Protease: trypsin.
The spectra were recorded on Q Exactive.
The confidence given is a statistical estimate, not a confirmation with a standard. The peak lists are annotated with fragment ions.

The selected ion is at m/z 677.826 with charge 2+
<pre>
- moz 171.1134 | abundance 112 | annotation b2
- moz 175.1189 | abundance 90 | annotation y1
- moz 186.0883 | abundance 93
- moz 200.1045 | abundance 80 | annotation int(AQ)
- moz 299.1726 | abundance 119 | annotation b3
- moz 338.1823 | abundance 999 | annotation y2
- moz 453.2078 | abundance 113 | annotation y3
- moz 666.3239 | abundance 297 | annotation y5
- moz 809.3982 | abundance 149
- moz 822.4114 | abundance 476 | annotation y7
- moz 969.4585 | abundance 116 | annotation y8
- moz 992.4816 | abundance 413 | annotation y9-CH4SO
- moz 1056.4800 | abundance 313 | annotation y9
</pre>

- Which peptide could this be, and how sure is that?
  1. VAQSM(ox)GVNVDYR, 99%

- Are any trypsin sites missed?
  No.

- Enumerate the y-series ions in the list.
  y1, y2, y3, y5, y7, y8 and y9.

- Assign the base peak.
  That peak, m/z 338.1823, is y2: the last 2 residues (YR), charge 1+.

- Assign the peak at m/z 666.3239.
  m/z 666.3239 is labelled y5, which refers to the last 5 residues (NVDYR), charge 1+.